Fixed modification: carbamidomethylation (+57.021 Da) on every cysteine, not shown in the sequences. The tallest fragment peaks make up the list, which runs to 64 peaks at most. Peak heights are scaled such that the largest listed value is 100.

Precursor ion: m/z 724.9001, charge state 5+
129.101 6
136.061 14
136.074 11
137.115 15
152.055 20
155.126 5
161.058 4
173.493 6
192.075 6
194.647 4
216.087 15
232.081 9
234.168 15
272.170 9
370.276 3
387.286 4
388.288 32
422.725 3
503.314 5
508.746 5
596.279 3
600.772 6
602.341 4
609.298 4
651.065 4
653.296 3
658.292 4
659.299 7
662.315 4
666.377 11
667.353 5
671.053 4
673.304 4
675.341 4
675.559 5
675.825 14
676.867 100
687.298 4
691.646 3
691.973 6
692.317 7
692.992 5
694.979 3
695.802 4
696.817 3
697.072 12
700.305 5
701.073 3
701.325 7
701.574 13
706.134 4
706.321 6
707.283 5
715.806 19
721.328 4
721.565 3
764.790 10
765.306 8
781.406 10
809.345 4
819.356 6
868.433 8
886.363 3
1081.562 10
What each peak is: no assignments
Candidates: unidentified

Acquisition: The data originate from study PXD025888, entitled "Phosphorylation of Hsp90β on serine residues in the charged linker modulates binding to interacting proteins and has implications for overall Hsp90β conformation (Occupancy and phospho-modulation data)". The sample originates from Homo sapiens. Spectra were acquired on Orbitrap Fusion.